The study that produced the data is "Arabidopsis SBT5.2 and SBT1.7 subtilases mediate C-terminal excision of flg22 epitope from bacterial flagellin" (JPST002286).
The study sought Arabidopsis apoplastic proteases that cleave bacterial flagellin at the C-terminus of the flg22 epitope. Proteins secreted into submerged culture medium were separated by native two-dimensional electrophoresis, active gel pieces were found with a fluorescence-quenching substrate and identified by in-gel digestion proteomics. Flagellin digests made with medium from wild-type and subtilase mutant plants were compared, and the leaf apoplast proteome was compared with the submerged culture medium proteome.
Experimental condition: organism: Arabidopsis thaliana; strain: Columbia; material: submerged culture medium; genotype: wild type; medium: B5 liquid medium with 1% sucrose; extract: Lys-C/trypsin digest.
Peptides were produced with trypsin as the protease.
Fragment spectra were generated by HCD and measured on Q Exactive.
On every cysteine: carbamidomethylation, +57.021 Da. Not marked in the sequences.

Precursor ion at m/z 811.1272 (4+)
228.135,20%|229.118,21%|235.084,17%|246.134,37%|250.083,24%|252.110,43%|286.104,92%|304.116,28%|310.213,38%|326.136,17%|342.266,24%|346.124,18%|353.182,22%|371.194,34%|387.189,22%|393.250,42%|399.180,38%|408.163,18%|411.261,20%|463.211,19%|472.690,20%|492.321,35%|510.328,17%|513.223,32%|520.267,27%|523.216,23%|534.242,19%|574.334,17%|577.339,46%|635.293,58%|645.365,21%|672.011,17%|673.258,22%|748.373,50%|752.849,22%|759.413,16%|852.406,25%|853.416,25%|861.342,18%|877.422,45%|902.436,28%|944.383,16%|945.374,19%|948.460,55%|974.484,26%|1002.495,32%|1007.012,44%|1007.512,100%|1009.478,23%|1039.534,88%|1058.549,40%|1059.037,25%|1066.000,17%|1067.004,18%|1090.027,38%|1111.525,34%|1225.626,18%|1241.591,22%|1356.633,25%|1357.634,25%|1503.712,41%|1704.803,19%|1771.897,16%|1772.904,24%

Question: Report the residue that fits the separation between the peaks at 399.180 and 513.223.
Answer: Here the gap is 114.043, a match for asparagine (N) with its residue mass of 114.043.

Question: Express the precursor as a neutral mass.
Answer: The m/z less the proton mass (1.00728), all multiplied by 4, is 3240.480 Da.

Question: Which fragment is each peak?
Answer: 635.293 -> y(5), 948.460 -> y(8), 748.373 -> y(6), 877.422 -> y(7), 252.110 -> b(2), 399.180 -> b(3), 1090.027 -> y(18) 2+, 1111.525 -> y(9), 513.223 -> b(4), 1356.633 -> y(23)-NH3 2+, 1772.904 -> y(15) isotope, 523.216 -> b(9)-H2O 2+, 673.258 -> b(5), 1241.591 -> y(21) 2+, 387.189 -> y(3)-H2O, 472.690 -> b(8)-H2O 2+, 534.242 -> y(4), 945.374 -> b(8)-NH3, 861.342 -> b(7), 408.163 -> int PYM[Oxidation], 1066.000 -> b(18) 2+, 235.084 -> b(2)-NH3, 944.383 -> b(8)-H2O, 1771.897 -> y(15)

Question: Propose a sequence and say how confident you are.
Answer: NHFNCSTTTPYM[Oxidation]PHLSLLYAELTEEEK, probability 0.99

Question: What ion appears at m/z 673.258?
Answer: m/z: 673.258 | Ion: b(5) | Description: the first 5 residues (NHFNC), charge 1+

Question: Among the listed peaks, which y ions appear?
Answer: y4, y5, y6, y7, y8, y9, y15, y18 and y21.

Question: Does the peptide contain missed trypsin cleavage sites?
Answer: There are none.